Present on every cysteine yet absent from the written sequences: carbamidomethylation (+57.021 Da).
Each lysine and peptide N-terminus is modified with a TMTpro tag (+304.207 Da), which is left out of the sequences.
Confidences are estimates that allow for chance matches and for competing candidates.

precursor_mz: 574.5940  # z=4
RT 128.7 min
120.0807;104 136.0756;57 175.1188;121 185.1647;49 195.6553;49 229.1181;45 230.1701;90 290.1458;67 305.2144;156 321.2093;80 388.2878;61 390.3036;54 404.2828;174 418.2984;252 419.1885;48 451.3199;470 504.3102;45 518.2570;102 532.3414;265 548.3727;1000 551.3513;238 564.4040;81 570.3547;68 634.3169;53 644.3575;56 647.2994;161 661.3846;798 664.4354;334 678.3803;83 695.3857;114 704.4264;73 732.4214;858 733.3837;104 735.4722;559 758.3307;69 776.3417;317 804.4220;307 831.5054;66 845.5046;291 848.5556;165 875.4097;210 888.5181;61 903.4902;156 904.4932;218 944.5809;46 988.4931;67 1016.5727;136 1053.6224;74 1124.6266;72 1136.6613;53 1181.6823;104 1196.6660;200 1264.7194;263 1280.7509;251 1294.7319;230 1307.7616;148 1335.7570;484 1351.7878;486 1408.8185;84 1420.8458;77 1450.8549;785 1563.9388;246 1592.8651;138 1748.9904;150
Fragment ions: {"y1+": 451.3199, "y2+": 548.3727, "y7+": 1053.6224, "y8+": 1181.6823, "y9+": 1280.7509, "y10+": 1351.7878, "y11+": 1450.8549, "y12+": 1563.9388, "b1+": 418.2984, "b2+": 532.3414, "b3+": 661.3846, "b4+": 732.4214, "b5+": 845.5046, "b6+": 944.5809, "b3-NH3+": 644.3575, "a1+": 390.3036, "a4+": 704.4264, "internal-IAD(na)P": 419.1885, "whole tag": 305.2144}
Top hit: INEAIVAVQAIIADPK and a sodium ion in place of a proton (+21.982 Da), position not fixed by the fragments
Estimated confidence: 90%
From protein: RNA transcription, translation and transport factor protein (RTRAF, Q9CQE8); Position in protein: 219-234; Taxon: Mus musculus

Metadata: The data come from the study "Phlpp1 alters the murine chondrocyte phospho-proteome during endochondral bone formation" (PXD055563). Source species: Mus musculus. Sample conditions: material: chondrocytes; extract: total protein (unenriched); fraction: 08. Proteins were digested with trypsin. For these measurements the instrument was Orbitrap Fusion Lumos.